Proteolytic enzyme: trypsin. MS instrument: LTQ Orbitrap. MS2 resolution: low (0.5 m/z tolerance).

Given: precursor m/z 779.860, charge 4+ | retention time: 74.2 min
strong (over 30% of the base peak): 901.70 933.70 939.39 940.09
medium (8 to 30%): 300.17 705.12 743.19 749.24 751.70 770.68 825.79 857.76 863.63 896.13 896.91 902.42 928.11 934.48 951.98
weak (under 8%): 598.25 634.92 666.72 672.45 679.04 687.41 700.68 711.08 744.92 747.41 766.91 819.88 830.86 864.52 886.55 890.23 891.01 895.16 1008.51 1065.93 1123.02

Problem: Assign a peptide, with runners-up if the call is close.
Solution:
  LWLDNTENDLNQGDDHGFSPLHWAC(cam)R(+6)	0.99

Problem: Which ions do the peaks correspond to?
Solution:
y24+++	940.09
y23+++ or b23+++	902.42
b15-H2O++ or y22+++	863.63
y19+++	749.24
b2	300.17
y21+++	825.79
y16++	951.98
b6 or y19-H2O+++	743.19
y19++	1123.02
y17++	1008.51
y14++	830.86
y18+++	711.08
y12++	744.92
y15++	895.16
y4	598.25
y18++	1065.93
y11++	687.41

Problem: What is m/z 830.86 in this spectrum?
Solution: The ion y14++ gives the peak at m/z 830.86; it corresponds to the last 14 residues (GDDHGFSPLHWACR), charge 2+.